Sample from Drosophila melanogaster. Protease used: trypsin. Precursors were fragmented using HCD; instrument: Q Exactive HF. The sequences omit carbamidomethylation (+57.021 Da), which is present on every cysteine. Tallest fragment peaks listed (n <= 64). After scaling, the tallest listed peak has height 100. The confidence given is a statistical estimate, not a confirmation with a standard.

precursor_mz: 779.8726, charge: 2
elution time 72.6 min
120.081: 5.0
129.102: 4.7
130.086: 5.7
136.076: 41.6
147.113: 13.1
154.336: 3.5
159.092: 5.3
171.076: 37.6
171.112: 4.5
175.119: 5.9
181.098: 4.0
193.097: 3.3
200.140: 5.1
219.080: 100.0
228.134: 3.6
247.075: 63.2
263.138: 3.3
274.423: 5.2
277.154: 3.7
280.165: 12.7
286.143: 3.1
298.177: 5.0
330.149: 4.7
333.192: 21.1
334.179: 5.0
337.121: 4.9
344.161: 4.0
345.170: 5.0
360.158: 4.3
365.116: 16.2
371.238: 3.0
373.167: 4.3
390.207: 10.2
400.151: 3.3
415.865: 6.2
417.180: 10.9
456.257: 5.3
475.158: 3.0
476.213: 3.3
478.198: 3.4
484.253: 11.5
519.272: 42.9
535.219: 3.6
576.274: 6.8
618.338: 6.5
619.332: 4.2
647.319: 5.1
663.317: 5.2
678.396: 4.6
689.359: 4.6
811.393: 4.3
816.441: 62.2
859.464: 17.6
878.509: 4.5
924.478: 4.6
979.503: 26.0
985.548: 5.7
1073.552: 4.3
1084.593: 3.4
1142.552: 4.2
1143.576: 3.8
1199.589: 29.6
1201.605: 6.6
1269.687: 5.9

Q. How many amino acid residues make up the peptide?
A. A total of 12 residues.

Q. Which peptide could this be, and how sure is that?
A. DMIGYYPTVWWK
ID confidence: 0.99

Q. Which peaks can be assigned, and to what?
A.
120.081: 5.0 n/a
129.102: 4.7 y1-H2O
130.086: 5.7 y1-NH3
136.076: 41.6 imm. Y
147.113: 13.1 y1
154.336: 3.5 n/a
159.092: 5.3 imm. W
171.076: 37.6 n/a
171.112: 4.5 internal IG
175.119: 5.9 n/a
181.098: 4.0 n/a
193.097: 3.3 n/a
200.140: 5.1 n/a
219.080: 100.0 a2
228.134: 3.6 n/a
247.075: 63.2 b2
263.138: 3.3 n/a
274.423: 5.2 n/a
277.154: 3.7 n/a
280.165: 12.7 internal PTV-H2O
286.143: 3.1 n/a
298.177: 5.0 internal PTV
330.149: 4.7 n/a
333.192: 21.1 y2
334.179: 5.0 n/a
337.121: 4.9 n/a
344.161: 4.0 n/a
345.170: 5.0 internal WW-CO
360.158: 4.3 b3
365.116: 16.2 n/a
371.238: 3.0 n/a
373.167: 4.3 internal WW
390.207: 10.2 n/a
400.151: 3.3 n/a
415.865: 6.2 n/a
417.180: 10.9 b4
456.257: 5.3 n/a
475.158: 3.0 n/a
476.213: 3.3 n/a
478.198: 3.4 n/a
484.253: 11.5 internal PTVW
519.272: 42.9 y3
535.219: 3.6 n/a
576.274: 6.8 n/a
618.338: 6.5 y4
619.332: 4.2 n/a
647.319: 5.1 n/a
663.317: 5.2 n/a
678.396: 4.6 n/a
689.359: 4.6 n/a
811.393: 4.3 n/a
816.441: 62.2 y6
859.464: 17.6 n/a
878.509: 4.5 n/a
924.478: 4.6 n/a
979.503: 26.0 y7
985.548: 5.7 n/a
1073.552: 4.3 n/a
1084.593: 3.4 n/a
1142.552: 4.2 n/a
1143.576: 3.8 n/a
1199.589: 29.6 y9
1201.605: 6.6 n/a
1269.687: 5.9 n/a

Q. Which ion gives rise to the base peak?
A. mz=219.080; ion=a2; description=the first 2 residues (DM), charge 1+, minus CO